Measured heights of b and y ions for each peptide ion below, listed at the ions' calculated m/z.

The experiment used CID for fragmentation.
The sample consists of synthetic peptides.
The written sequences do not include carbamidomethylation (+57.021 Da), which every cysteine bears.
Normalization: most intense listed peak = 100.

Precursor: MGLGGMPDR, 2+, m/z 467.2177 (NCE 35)
175.119 6 y1
189.069 22 b2
288.134 1 y5²⁺
290.146 2 y2
302.153 34 b3
359.175 14 b4
373.187 36 y7²⁺
387.199 54 y3
401.697 7 y8²⁺
416.196 8 b5
518.239 15 y4
547.237 27 b6
575.261 40 y5
632.282 100 y6
644.289 1 b7
745.366 18 y7
759.316 5 b8
802.388 28 y8

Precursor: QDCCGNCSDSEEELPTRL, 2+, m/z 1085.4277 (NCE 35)
389.251 1 y3
404.123 2 b3
486.303 100 y4
537.277 1 y9²⁺
564.154 2 b4
599.388 32 y5
621.176 1 b5
638.307 1 y11²⁺
718.322 7 y12²⁺
728.430 14 y6
735.219 3 b6
775.344 1 y13²⁺
857.473 20 y7
883.870 3 y15²⁺
895.249 2 b7
963.885 17 y16²⁺
982.281 1 b8
986.515 7 y8
1019.880 11 b17²⁺
1021.398 5 y17²⁺
1073.547 17 y9
1097.308 3 b9
1184.340 2 b10
1188.574 10 y10
1275.606 16 y11
1313.383 4 b11
1435.637 12 y12
1442.425 5 b12
1549.680 3 y13
1571.468 9 b13
1606.701 7 y14
1684.552 29 b14
1766.732 3 y15
1882.652 1 b16

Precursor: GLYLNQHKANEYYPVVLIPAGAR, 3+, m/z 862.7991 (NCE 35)
292.679 1 y6²⁺
303.178 1 y3
334.176 4 b3
349.221 1 y7²⁺
374.215 1 y4
447.260 1 b4
448.290 1 y9²⁺
471.267 21 y5
496.816 9 y10²⁺
513.280 1 b9²⁺
561.303 1 b5
570.301 3 b10²⁺
578.348 4 y11²⁺
584.352 17 y6
634.823 7 b11²⁺
659.880 2 y12²⁺
689.362 2 b6
697.436 26 y7
716.354 16 b12²⁺
724.401 1 y13²⁺
781.422 6 y14²⁺
796.504 25 y8
797.886 100 b13²⁺
816.941 3 y15²⁺
826.421 21 b7
846.412 9 b14²⁺
880.988 2 y16²⁺
895.572 15 y9
895.947 15 b15²⁺
945.481 20 b16²⁺
949.518 3 y17²⁺
954.516 1 b8
992.625 95 y10
1002.023 21 b17²⁺
1025.553 1 b9
1058.565 27 b18²⁺
1070.568 4 y19²⁺
1127.111 1 y20²⁺
1139.596 2 b10
1142.610 1 b20²⁺
1155.688 10 y11
1206.639 1 b22²⁺
1265.184 1 y22²⁺
1268.638 1 b11
1318.752 3 y12
1431.702 3 b12
1447.794 1 y13
1594.765 10 b13
1889.954 1 b16

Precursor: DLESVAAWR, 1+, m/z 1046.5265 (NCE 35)
358.161 1 b3
361.198 1 y2
432.235 1 y3
445.193 1 b4
503.272 2 y4
544.261 1 b5
602.341 2 y5
615.298 2 b6
686.336 2 b7
689.373 39 y6
818.416 3 y7
872.415 1 b8
931.500 100 y8

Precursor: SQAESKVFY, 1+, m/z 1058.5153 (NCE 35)
329.150 1 y2
416.178 9 b4
428.218 1 y3
503.210 9 b5
556.313 5 y4
631.305 19 b6
643.345 10 y5
730.373 100 b7
772.388 3 y6
843.425 6 y7
877.441 67 b8
971.483 1 y8

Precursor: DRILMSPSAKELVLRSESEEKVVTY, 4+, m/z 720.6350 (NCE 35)
272.135 2 b2
283.129 19 y2
305.184 1 y5²⁺
315.176 1 b5²⁺
358.692 1 b6²⁺
367.202 6 b10³⁺
382.197 8 y3
385.219 5 b3
407.218 1 b7²⁺
410.217 6 b11³⁺
434.227 8 y7²⁺
442.889 1 y11³⁺
450.734 1 b8²⁺
477.743 3 y8²⁺
480.584 3 y12³⁺
481.266 2 y4
486.253 3 b9²⁺
498.303 9 b4
513.607 3 y13³⁺
542.264 4 y9²⁺
550.300 3 b10²⁺
551.302 3 y14³⁺
570.663 13 b15³⁺
594.316 3 y15³⁺
599.673 4 b16³⁺
609.361 4 y5
614.821 19 b11²⁺
629.344 23 b5
637.014 18 y16³⁺
642.687 50 b17³⁺
660.693 8 y17³⁺
663.830 15 y11²⁺
671.363 100 b12²⁺
689.704 13 y18³⁺
720.898 1 b13²⁺
722.055 1 y19³⁺
738.403 8 y6
751.065 11 y20³⁺
757.727 31 b20³⁺
769.907 11 y13²⁺
777.440 6 b14²⁺
794.746 13 y21³⁺
800.425 49 b21³⁺
813.429 10 b7
826.449 36 y14²⁺
832.440 5 y22³⁺
833.448 56 b22³⁺
855.490 14 b15²⁺
866.470 61 b23³⁺
867.446 62 y7
870.135 3 y23³⁺
890.970 67 y15²⁺
899.006 3 b16²⁺
900.153 26 b24³⁺
900.461 26 b8
954.478 14 y8
955.017 14 y16²⁺
963.527 13 b17²⁺
971.498 35 b9
990.536 8 y17²⁺
1007.044 5 b18²⁺
1034.052 5 y18²⁺
1071.565 14 b19²⁺
1082.578 4 y19²⁺
1083.520 3 y9
1099.593 6 b10
1126.094 2 y20²⁺
1136.086 29 b20²⁺
1170.552 2 y10
1191.615 2 y21²⁺
1200.134 4 b21²⁺
1228.635 1 b11
1249.668 1 b22²⁺
1304.699 1 y23²⁺
1326.654 1 y11
1341.719 1 b12
1382.749 1 y24²⁺
1440.788 1 b13
1538.806 1 y13
1553.872 1 b14
1651.890 1 y14

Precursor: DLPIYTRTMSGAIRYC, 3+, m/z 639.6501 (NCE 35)
179.048 1 y1
229.118 5 b2
306.152 1 y4²⁺
326.171 3 b3
342.112 5 y2
370.181 2 y6²⁺
413.697 7 y7²⁺
430.237 2 b7²⁺
439.255 3 b4
479.218 3 y8²⁺
480.761 6 b8²⁺
498.213 9 y3
529.742 4 y9²⁺
546.281 7 b9²⁺
589.797 15 b10²⁺
602.318 5 b5
607.792 11 y10²⁺
611.297 29 y4
618.308 10 b11²⁺
653.827 16 b12²⁺
658.316 12 y11²⁺
682.334 5 y5
703.366 2 b6
710.369 10 b13²⁺
739.848 31 y12²⁺
788.419 19 b14²⁺
796.390 11 y13²⁺
826.388 25 y7
844.916 100 y14²⁺
859.467 2 b7
869.951 10 b15²⁺
901.458 1 y15²⁺
957.428 2 y8
960.515 5 b8
1058.476 1 y9
1091.555 3 b9
1178.587 1 b10
1214.577 1 y10
1235.609 1 b11
1306.646 1 b12

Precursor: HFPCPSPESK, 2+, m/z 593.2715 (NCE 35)
234.145 3 y2
285.135 47 b2
322.666 1 y6²⁺
363.187 1 y3
363.655 1 b6²⁺
402.681 1 y7²⁺
412.181 1 b7²⁺
451.208 1 y8²⁺
460.240 2 y4
476.703 1 b8²⁺
520.219 1 b9²⁺
524.742 10 y9²⁺
542.218 2 b4
547.272 1 y5
639.271 1 b5
644.325 4 y6
726.303 2 b6
804.356 1 y7
823.356 1 b7
901.408 100 y8
952.398 6 b8
1039.430 1 b9
1048.477 4 y9

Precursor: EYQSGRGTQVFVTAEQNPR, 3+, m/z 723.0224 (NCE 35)
272.172 20 y2
293.113 1 b2
322.162 1 y5²⁺
357.680 1 y6²⁺
361.167 1 b6²⁺
386.215 34 y3
408.204 7 y7²⁺
421.172 2 b3
440.201 1 b8²⁺
457.738 6 y8²⁺
504.231 5 b9²⁺
508.204 1 b4
514.273 35 y4
531.272 9 y9²⁺
553.765 24 b10²⁺
565.225 1 b5
580.807 4 y10²⁺
627.299 60 b11²⁺
643.316 89 y5
676.833 100 b12²⁺
695.360 8 y12²⁺
714.353 58 y6
762.876 51 b14²⁺
778.348 3 b7
815.401 91 y7
827.397 50 b15²⁺
830.432 4 y15²⁺
873.948 10 y16²⁺
879.396 3 b8
914.469 33 y8
996.974 4 b18²⁺
1007.454 6 b9
1061.537 15 y9
1106.522 11 b10
1160.606 2 y10
1253.591 7 b11
1288.664 1 y11
1352.659 7 b12
1389.712 1 y12
1453.707 1 b13
1524.744 1 b14
1653.787 1 b15

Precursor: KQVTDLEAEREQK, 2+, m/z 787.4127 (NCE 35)
257.161 3 b2
275.171 2 y2
356.229 4 b3
380.701 1 y6²⁺
404.214 2 y3
443.237 1 b8²⁺
445.222 1 y7²⁺
457.277 2 b4
501.764 2 y8²⁺
507.759 1 b9²⁺
559.278 1 y9²⁺
560.315 19 y4
572.304 22 b5
585.809 2 b10²⁺
609.802 3 y10²⁺
650.331 6 b11²⁺
659.336 11 y11²⁺
685.388 6 b6
689.358 8 y5
714.360 71 b12²⁺
723.365 100 y12²⁺
760.395 29 y6
814.430 10 b7
885.468 4 b8
889.437 20 y7
1002.521 50 y8
1014.510 12 b9
1117.548 15 y9
1170.611 5 b10
1218.596 30 y10
1299.654 20 b11
1317.664 28 y11
1427.713 3 b12
1445.723 5 y12

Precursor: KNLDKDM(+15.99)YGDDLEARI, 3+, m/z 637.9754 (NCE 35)
180.124 1 y3²⁺
236.132 1 b4²⁺
243.145 3 b2
288.203 8 y2
300.179 4 b5²⁺
301.187 3 y5²⁺
356.229 3 b3
359.240 21 y3
416.214 8 y7²⁺
431.210 2 b7²⁺
444.725 2 y8²⁺
471.256 6 b4
488.283 19 y4
512.742 5 b8²⁺
526.256 7 y9²⁺
541.253 7 b9²⁺
598.766 20 b10²⁺
599.351 20 b5
601.367 56 y5
656.280 10 b11²⁺
657.288 7 y11²⁺
714.378 5 b6
716.394 19 y6
721.335 10 y12²⁺
777.343 7 b13²⁺
778.849 17 y13²⁺
831.421 14 y7
835.391 32 y14²⁺
861.413 4 b7
888.442 27 y8
890.912 20 b15²⁺
892.412 100 y15²⁺
1024.477 1 b8
1051.505 7 y9
1081.498 1 b9
1196.525 1 b10
1198.541 2 y10
1311.552 1 b11
1313.568 1 y11
1441.663 1 y12
1556.690 1 y13